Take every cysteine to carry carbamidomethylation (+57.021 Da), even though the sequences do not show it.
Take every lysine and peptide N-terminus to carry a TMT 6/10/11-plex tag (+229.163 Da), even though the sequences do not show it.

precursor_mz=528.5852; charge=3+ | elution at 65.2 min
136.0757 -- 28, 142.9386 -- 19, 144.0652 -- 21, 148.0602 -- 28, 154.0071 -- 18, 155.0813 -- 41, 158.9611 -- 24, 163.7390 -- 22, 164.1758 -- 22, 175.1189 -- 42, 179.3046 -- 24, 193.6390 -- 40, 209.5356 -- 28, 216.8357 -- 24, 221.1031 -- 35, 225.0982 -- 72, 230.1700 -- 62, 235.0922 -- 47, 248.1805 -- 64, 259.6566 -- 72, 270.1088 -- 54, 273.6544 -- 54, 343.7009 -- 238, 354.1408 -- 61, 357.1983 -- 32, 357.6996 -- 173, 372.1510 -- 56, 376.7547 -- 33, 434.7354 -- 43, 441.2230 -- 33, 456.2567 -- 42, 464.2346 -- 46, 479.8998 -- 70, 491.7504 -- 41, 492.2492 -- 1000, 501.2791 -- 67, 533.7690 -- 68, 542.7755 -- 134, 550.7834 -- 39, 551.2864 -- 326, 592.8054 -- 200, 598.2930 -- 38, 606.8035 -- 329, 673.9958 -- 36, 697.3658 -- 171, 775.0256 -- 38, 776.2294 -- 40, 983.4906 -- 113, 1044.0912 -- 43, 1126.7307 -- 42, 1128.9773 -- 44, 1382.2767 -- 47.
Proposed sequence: RCPAPGDTQHSE (prob. 0.99)
Theoretical neutral mass: 1582.7361 Da
Matched intensity: 58%
Backbone bonds with an ion: 9 of 11
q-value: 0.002
Protein match: Mucin-5AC (MUC5AC, P98088)
Protein's organism: Homo sapiens
Observed mass: 1582.734 Da
Cleavage: one end was not made by the enzyme
Stretches of unproven order: P3-A4, P5-G6
Peaks accounted for:
b7 2+ 492.2492
b9 2+ 606.8035
b4 2+ 357.6996
b4-NH3 697.3658
b8 2+ 542.7755
b7 983.4906
internal-HS 225.0982
b8-H2O 2+ 533.7690
intact tag 230.1700
y3-H2O 354.1408
y3 372.1510
internal-PGD 270.1088
b2 2+ 273.6544
y2 235.0922
b6 2+ 434.7354
internal-PG 155.0813
b1 2+ 193.6390
b9-NH3 2+ 598.2930
y1 148.0602

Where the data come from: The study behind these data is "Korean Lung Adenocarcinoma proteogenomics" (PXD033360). Origin (species): Homo sapiens. Sample details: material: lung tissue; clinical group: never-smoker lung adenocarcinoma without EGFR or ALK alteration; extract: tryptic peptides, high-pH reversed-phase fraction, global proteome; fraction: 8. Proteolysis: trypsin. The spectra come from Q Exactive, and fragmentation was by HCD.